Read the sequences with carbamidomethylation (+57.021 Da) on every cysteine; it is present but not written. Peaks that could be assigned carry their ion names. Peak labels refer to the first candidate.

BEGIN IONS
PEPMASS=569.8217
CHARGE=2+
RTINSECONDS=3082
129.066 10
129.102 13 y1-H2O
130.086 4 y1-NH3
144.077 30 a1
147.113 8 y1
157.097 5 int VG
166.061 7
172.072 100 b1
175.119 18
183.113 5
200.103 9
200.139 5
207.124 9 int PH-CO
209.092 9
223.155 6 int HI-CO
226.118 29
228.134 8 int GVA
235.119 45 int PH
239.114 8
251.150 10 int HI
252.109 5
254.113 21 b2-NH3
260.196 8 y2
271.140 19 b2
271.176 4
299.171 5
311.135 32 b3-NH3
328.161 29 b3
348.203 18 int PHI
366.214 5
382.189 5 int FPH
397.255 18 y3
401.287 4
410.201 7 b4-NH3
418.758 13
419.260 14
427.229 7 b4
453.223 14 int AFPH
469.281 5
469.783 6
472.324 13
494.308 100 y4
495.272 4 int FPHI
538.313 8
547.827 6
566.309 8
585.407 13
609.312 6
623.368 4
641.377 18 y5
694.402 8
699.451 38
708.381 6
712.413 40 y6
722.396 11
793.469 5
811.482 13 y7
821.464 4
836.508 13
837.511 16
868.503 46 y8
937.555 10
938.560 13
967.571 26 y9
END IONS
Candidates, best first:
#1 (carb)-QVGVAFPHIK (0.99)
Modifications: carbamylation on the N-terminus
Molecular formula: C53H83N15O13
Calculated mass: 1137.6295 Da
Mass error: -0.6 ppm
Taxon: Homo sapiens

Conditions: Source species: Homo sapiens. Sample conditions: clinical group: histologically normal; time: adult; material: CD4+ T cells; extract: basic reversed-phase peptide fractionation; method: basic reversed-phase fractionation, LTQ Orbitrap Elite; fraction: 21. Fragmentation by HCD.